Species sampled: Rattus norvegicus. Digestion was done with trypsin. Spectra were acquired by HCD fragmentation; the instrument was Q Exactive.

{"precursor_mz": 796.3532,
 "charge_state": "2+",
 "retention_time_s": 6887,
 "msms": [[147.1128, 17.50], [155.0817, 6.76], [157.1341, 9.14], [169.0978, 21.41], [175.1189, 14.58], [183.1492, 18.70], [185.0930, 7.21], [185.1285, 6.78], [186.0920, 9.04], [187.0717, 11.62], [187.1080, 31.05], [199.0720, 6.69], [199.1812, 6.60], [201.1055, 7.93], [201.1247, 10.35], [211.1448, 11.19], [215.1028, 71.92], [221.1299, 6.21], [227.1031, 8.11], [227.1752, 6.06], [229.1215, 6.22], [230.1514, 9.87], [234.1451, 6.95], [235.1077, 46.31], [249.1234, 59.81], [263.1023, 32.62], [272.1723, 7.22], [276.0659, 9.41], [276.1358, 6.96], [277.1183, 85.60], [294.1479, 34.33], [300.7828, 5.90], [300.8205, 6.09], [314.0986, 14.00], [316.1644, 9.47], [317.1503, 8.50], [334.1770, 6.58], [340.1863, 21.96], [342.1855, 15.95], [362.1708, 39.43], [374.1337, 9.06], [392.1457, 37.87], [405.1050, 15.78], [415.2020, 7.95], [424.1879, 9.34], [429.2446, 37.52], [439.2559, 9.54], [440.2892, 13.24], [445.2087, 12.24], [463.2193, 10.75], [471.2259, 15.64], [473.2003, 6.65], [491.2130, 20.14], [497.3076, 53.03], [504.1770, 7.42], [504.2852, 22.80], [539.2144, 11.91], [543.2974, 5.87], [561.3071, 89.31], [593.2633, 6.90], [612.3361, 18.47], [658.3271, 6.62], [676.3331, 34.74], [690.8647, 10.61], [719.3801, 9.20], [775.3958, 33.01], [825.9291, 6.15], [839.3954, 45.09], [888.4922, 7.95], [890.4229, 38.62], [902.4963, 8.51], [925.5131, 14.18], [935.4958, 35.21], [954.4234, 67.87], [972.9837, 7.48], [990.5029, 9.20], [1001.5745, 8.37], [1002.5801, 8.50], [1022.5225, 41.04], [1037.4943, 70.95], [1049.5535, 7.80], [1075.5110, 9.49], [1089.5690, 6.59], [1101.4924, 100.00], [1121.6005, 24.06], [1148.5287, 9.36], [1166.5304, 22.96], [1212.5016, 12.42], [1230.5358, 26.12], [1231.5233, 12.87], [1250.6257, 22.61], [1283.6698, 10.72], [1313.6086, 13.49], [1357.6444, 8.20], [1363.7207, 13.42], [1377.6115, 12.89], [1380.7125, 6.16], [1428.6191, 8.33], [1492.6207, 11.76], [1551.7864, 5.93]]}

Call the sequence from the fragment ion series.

The precursor has m/z 796.3532 and charge 2+, which gives a neutral mass of 1590.692 Da.

y ladder, starting at 19.018 for water plus a proton, read from the C-terminus:
y1 147.1128: +128.0950 = K
y2 294.1479: +147.0351 = M(+15.99)
y4 504.2852: +210.1373 = a gap that may be L/I + P (this step gives no order)
y5 561.3071: +57.0219 = G
y6 676.3331: +115.0260 = D
y7 839.3954: +163.0623 = Y
y8 954.4234: +115.0280 = D
y9 1101.4924: +147.0690 = F
y10 1230.5358: +129.0434 = E
y11 1377.6115: +147.0757 = F
y12 1492.6207: +115.0092 = D
Last y -> MH+ (whole peptide): 99.08 = V

b ions, from the N-terminus, starting at a proton (1.007):
b2 215.1028: +214.0955 = a gap that may be D + V (this step gives no order)
b3 362.1708: +147.0680 = F
b4 491.2130: +129.0422 = E

Putting the steps together: VDFEFDYDG<210.1373>M(ox)K. This is not a full sequence.

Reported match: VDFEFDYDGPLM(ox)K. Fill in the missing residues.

PL weighs 210.137, for the gap of 210.1373.
Peptide mass: 1590.691 Da (calculated).

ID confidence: secure
Labelled peaks: {"1101.4924": "y9", "561.3071": "y5", "277.1183": "y2-NH3", "215.1028": "b2", "1037.4943": "y9-CH4SO", "954.4234": "y8", "497.3076": "y5-CH4SO", "839.3954": "y7", "362.1708": "b3", "890.4229": "y8-CH4SO", "392.1457": "int. DFE", "676.3331": "y6", "294.1479": "y2", "775.3958": "y7-CH4SO", "187.1080": "a2", "1230.5358": "y10", "1166.5304": "y10-CH4SO", "504.2852": "y4", "491.2130": "b4", "612.3361": "y6-CH4SO", "147.1128": "y1", "1313.6086": "y11-CH4SO", "440.2892": "y4-CH4SO", "1377.6115": "y11", "539.2144": "int. DFEF", "1492.6207": "y12", "463.2193": "a4", "230.1514": "y2-CH4SO", "424.1879": "int. FEF", "374.1337": "int. DFE-H2O", "415.2020": "int. GPLM(ox)", "276.1358": "y2-H2O", "473.2003": "b4-H2O", "658.3271": "y6-H2O", "334.1770": "a3"}